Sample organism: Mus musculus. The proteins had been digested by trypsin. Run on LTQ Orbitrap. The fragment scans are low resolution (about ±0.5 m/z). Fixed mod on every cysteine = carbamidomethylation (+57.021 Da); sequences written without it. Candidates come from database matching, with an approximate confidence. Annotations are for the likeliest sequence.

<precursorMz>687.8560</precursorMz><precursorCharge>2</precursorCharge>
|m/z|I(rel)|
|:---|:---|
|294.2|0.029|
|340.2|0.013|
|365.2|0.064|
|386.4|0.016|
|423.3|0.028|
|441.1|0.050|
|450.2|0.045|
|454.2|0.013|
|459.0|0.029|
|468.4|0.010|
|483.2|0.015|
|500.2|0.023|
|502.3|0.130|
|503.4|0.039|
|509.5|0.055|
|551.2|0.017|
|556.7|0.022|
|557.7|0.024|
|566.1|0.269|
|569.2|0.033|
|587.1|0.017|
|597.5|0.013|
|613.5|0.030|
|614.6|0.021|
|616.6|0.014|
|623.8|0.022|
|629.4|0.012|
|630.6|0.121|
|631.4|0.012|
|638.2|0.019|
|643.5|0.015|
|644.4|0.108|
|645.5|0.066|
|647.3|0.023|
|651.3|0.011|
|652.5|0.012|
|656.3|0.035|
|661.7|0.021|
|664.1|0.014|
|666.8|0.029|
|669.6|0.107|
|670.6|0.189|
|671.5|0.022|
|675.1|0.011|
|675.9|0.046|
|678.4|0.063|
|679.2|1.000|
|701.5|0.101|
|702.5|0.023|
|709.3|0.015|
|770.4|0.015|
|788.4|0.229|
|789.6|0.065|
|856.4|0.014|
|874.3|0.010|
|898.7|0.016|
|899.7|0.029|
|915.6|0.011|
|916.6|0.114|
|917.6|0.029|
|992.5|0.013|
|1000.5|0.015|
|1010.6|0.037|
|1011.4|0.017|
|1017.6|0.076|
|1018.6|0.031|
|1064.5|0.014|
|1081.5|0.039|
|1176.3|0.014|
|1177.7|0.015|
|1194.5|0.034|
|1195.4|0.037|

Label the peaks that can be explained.
precursor-H2O²⁺ 679.2; y10²⁺ 566.1; y7 788.4; y4 502.3; y5 630.6; y8 916.6; y6 701.5; y9 1017.6; y7 M+1 789.6; y3 365.2; y9²⁺ 509.5; b4-H2O 441.1; b10 1081.5; y4 M+1 503.4; b9 1010.6; b6-H2O 656.3; b11 1194.5; b5-H2O 569.2; y9 M+1 1018.6; y5-NH3 613.5; y8 M+1 917.6; y2 294.2; y6 M+1 702.5; b9 M+1 1011.4; y5 M+1 631.4

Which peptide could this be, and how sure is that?
EDITQSAQHALR[+6.0201]
Est. probability: 99%

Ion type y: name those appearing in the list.
y2, y3, y4, y5, y6, y7, y8, y9 and y10.

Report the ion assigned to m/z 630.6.
Ion: y5. m/z: 630.6. Corresponds to the last 5 residues (QHALR), charge 1+.

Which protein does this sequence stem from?
Interleukin enhancer-binding factor 3 (Ilf3, Q9Z1X4), residues 312 to 323.